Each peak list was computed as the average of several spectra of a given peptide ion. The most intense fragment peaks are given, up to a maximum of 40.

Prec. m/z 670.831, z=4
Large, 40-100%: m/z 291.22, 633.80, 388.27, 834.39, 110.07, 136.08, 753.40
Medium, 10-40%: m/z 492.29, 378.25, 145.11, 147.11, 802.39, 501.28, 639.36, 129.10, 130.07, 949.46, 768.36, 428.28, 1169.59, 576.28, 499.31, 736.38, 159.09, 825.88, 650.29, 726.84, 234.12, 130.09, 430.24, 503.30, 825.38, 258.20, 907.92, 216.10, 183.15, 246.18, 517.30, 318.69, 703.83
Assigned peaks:
tag ion 145.11
W immonium 159.09
TN internal 216.10
y1 291.22
y2 378.25
y3 492.29
b7 2+ 576.28
b8 2+ 633.80
y4 639.36
b4 650.29
b9 2+ 726.84
y5-NH3 736.38
y5 753.40
b10-H2O 2+ 768.36
b11-H2O 2+ 825.38
b11-NH3 2+ 825.88
b11 2+ 834.39
b12 2+ 907.92
Leading candidate: [+144.1021]-FENDNK[+144.1021]DDWTNFINFNSK[+144.1021]
Match confidence: high, 99%
Formula: C112[13C]9H174N29[15N]3O37
Calculated monoisotopic mass: 2679.2931 Da
Cleavages seen: 11 of 17

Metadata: Source species: Plasmodium falciparum. Fragmentation was carried out by HCD.